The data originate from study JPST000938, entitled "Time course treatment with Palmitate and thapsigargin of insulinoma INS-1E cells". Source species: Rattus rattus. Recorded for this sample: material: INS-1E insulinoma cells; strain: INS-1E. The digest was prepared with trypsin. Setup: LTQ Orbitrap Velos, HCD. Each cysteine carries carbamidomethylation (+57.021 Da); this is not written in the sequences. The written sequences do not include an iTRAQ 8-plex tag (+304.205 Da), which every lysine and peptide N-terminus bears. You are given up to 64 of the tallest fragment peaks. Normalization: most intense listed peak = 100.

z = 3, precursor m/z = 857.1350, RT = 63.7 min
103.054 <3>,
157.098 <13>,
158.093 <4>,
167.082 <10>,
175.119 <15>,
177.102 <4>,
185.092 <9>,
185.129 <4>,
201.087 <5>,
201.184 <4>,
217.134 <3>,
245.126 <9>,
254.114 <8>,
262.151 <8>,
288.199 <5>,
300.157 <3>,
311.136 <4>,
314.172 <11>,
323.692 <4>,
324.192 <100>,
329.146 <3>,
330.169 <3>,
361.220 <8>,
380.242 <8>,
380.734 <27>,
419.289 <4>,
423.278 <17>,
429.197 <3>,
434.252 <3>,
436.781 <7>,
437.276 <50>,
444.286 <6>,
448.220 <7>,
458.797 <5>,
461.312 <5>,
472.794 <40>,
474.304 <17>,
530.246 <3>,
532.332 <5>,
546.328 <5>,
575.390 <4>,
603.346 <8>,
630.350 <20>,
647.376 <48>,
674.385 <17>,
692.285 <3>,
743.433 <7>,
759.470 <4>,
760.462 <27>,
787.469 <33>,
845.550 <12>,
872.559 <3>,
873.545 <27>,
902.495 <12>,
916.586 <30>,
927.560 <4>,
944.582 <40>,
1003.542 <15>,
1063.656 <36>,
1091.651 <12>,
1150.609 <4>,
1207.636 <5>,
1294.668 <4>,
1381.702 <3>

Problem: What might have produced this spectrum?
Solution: RADILAFPSSGFTDLAEIVSR
How sure: 99%

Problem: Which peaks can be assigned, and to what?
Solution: y1 at 175.12, y2 at 262.15, y3 at 361.22, y4 at 474.30, y5 at 603.35, y6 at 674.39, y7 at 787.47, y8 at 902.50, y9 at 1003.54, y10 at 1150.61, y11 at 1207.64, y12 at 1294.67, y13 at 1381.70, b1 at 461.31, b3 at 647.38, b3++ at 324.19, b4 at 760.46, b4++ at 380.73, b5 at 873.55, b5++ at 437.28, b6 at 944.58, b6++ at 472.79, b7 at 1091.65, b7++ at 546.33, y1-NH3 at 158.09, y2-NH3 at 245.13, b3-NH3 at 630.35, b4-NH3 at 743.43, b6-NH3 at 927.56, a5 at 845.55, a6 at 916.59, a7 at 1063.66, int(PS-CO) at 157.10, int(PS-H2O) at 167.08, int(PS) at 185.09, int(LA) at 185.13, int(AE) at 201.09, int(ADI) at 300.16, int(LAE) at 314.17, int(PSSG) at 329.15, int(TDL) at 330.17, int(DLAE) at 429.20

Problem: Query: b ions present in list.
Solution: b1, b3, b4, b5, b6 and b7.